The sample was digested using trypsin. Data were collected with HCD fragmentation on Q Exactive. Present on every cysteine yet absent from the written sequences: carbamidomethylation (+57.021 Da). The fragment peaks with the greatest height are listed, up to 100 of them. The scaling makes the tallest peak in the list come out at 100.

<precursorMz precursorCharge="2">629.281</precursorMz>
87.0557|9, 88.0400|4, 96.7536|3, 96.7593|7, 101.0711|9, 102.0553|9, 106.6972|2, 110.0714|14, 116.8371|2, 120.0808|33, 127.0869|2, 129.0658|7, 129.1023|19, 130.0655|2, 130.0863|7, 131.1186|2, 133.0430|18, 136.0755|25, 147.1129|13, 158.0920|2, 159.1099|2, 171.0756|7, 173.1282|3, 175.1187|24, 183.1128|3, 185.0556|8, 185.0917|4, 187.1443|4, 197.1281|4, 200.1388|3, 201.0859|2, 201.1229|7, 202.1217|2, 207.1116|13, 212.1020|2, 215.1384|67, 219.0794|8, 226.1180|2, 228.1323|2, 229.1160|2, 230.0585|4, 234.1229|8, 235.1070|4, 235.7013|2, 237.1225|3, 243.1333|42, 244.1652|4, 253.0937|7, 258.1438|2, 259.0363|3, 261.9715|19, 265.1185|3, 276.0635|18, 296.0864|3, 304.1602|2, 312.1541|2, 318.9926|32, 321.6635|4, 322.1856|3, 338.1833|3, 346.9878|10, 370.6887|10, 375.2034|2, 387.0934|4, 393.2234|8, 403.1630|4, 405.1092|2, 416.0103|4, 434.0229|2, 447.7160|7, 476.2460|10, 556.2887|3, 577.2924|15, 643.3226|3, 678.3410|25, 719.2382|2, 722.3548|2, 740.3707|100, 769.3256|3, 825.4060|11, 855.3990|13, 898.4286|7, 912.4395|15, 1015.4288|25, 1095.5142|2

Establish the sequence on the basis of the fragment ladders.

Precursor (2+) at m/z 629.281: neutral mass 1256.547 Da.

y series, C-terminal end first, starting from the mass of water plus a proton (19.018):
y1 175.1187: +156.1009 = R
y2 322.1856: +147.0669 = F
y3 393.2234: +71.0378 = A
y4 556.2887: +163.0653 = Y
y5 643.3226: +87.0339 = S
y6 740.3707: +97.0481 = P
y7 855.3990: +115.0283 = D
y8 1015.4288: +160.0298 = C(+57.02)
Step from the last y ion to MH+: 242.13 = possibly E + L/I, or K + N

For the b series, read from the N-terminus and start from a proton (1.007):
b2 243.1333: +242.1260 = possibly E + L/I, or K + N
b3 403.1630: +160.0297 = C(+57.02)

Result: <gap 242.1260>CDPSYAFR, incomplete where a mass is shown.

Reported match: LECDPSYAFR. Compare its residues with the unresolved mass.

The gap of 242.1260 is LE, calculated 242.127.
The peptide's calculated mass is 1256.550 Da.

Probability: 0.99
Assignments:
mz,ion
88.0400,immonium D
102.0553,immonium E
120.0808,immonium F
133.0430,immonium C(cam)
136.0755,immonium Y
158.0920,y1-NH3
175.1187,y1
185.0917,internal PS
207.1116,internal YA-CO
215.1384,a2
235.1070,internal YA
243.1333,b2
276.0635,internal CD
322.1856,y2
370.6887,y6++
387.0934,internal ECD-H2O
393.2234,y3
403.1630,b3
405.1092,internal ECD
556.2887,y4
643.3226,y5
722.3548,y6-H2O
740.3707,y6
855.3990,y7
1015.4288,y8